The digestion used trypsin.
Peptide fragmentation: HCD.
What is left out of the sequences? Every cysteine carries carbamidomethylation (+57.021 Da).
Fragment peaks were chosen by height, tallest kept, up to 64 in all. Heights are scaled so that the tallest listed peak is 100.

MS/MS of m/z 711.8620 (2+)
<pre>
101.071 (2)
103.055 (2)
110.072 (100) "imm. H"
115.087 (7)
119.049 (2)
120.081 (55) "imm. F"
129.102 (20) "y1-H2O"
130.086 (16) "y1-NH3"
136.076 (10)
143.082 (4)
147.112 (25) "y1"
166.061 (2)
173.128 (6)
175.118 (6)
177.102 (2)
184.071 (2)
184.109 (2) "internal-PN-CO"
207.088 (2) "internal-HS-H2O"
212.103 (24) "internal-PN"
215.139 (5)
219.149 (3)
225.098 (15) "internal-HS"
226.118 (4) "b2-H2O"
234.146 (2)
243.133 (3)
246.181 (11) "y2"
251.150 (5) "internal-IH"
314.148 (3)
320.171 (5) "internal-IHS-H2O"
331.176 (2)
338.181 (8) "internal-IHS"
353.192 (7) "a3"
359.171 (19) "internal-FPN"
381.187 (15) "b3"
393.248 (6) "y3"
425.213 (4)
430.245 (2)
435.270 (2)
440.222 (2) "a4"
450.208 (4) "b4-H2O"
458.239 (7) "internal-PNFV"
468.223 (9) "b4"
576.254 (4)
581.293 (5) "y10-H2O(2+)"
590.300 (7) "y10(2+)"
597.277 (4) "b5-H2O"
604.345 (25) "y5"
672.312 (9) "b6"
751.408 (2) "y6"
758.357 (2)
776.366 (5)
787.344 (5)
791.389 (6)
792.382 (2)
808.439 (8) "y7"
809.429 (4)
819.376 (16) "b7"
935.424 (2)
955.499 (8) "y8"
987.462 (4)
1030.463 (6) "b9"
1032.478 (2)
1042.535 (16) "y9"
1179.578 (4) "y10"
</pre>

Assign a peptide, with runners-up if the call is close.
[Carbamyl]-SIHSFGFPNFVK, 0.99

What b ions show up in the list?
b3, b4, b6, b7 and b9.

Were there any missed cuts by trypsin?
It has none.